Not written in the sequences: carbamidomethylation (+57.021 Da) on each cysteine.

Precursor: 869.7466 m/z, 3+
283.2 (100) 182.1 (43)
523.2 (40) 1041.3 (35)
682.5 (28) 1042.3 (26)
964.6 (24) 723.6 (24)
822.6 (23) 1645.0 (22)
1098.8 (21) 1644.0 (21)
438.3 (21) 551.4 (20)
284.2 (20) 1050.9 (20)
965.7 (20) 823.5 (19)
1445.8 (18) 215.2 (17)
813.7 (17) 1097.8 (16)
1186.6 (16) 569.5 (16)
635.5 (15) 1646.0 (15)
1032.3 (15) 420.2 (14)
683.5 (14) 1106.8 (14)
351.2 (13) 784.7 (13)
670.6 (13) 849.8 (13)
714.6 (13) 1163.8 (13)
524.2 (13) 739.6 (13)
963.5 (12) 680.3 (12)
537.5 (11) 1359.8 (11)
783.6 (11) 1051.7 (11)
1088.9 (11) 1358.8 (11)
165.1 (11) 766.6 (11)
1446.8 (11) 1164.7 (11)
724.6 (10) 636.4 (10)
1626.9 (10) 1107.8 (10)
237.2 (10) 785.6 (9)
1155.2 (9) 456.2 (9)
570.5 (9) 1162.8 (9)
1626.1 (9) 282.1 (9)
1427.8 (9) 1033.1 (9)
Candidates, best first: {"SN[Deamidated]SSGNLHM[Oxidation]AGLTASPTPPSSSIITY": "55%", "SNSSGN[Deamidated]LHM[Oxidation]AGLTASPTPPSSSIITY": "30%", "other": "15%"}
Taxon: Homo sapiens
Annotated peaks (top candidate): [(182.1, "y1"), (283.2, "y2"), (964.6, "y9"), (1162.8, "y11"), (537.5, "b11++"), (1186.6, "b12"), (1358.8, "b14"), (680.3, "b14++"), (1445.8, "b15"), (723.6, "b15++"), (1644.0, "b17"), (822.6, "b17++"), (1106.8, "b23++"), (635.5, "b13-H2O++"), (714.6, "b15-H2O++"), (1041.3, "b22-H2O++"), (1097.8, "b23-H2O++"), (1359.8, "b14 isotope"), (1446.8, "b15 isotope"), (1645.0, "b17 isotope")]

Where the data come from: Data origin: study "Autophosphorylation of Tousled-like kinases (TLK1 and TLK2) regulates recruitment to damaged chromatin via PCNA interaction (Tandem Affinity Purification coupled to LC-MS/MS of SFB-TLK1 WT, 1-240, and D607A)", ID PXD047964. organism=Homo sapiens. Peptides were produced with trypsin as the protease. Instrument | Orbitrap Fusion Lumos. Fragment m/z values are accurate only to about 0.5.